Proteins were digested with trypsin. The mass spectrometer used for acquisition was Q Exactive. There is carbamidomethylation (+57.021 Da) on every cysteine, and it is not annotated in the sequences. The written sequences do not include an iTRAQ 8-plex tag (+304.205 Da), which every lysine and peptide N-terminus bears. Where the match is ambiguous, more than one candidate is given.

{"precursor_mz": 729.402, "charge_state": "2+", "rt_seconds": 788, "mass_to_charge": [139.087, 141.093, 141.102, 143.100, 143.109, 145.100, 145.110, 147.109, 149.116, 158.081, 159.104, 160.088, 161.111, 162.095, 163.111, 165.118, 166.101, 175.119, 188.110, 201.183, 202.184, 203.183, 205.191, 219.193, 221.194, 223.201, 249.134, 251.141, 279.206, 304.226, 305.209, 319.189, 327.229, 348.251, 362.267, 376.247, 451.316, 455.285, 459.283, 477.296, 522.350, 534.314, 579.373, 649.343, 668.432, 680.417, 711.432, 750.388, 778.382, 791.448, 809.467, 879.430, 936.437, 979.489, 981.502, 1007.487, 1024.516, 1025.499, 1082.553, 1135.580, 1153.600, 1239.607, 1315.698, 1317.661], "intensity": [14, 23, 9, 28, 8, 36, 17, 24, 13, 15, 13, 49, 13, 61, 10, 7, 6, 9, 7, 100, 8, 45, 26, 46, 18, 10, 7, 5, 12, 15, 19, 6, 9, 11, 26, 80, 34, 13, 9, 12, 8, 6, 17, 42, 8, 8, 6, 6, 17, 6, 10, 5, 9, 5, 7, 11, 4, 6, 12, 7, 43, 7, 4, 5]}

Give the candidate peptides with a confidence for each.
1. ATGDETGAK (high)

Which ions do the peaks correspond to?
451.316 y1, 522.350 y2, 579.373 y3, 680.417 y4, 809.467 y5, 981.502 y7, 1082.553 y8, 376.247 b1, 477.296 b2, 534.314 b3, 649.343 b4, 778.382 b5, 879.430 b6, 1007.487 b8, 791.448 y5-H2O, 459.283 b2-H2O, 348.251 a1, 750.388 a5, 979.489 a8, 305.209 tag ion

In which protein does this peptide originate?
Small ribosomal subunit protein eS1 (RPS3A, P61247), residues 241 to 249.

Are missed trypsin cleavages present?
Missed cleavages: none.

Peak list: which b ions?
b1, b2, b3, b4, b5, b6 and b8.